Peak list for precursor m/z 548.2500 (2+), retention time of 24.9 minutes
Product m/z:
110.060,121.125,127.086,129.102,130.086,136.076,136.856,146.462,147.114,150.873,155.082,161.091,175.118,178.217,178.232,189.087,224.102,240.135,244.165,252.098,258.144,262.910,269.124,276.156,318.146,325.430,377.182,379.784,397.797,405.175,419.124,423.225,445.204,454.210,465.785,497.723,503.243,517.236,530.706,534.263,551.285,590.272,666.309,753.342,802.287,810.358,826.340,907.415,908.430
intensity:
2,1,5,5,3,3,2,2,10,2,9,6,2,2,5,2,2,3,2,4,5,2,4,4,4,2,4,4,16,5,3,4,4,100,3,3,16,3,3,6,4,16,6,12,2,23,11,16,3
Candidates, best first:
- TSPGYSPAC[Carbamidomethyl]R	99%
Mods: carbamidomethylation on C9; Mass error: +3.6 ppm; Share of listed intensity explained: 64%; Observed mass: 1094.485 Da; Order not fixed by the main ion series: P7-C9
Peak identities: 127.086 (int. PG-CO) | 136.076 (imm. Y) | 155.082 (int. PG) | 161.091 (a2) | 175.118 (y1) | 189.087 (b2) | 258.144 (a3) | 318.146 (int. PGY) | 405.175 (int. SPGY) | 445.204 (y8-H2O(2+)) | 454.210 (y8(2+)) | 497.723 (y9(2+)) | 503.243 (y4) | 590.272 (y5) | 753.342 (y6) | 810.358 (y7) | 907.415 (y8)

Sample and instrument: Enzyme: trypsin. Instrument used: Orbitrap Fusion Lumos. Fragmentation used: HCD.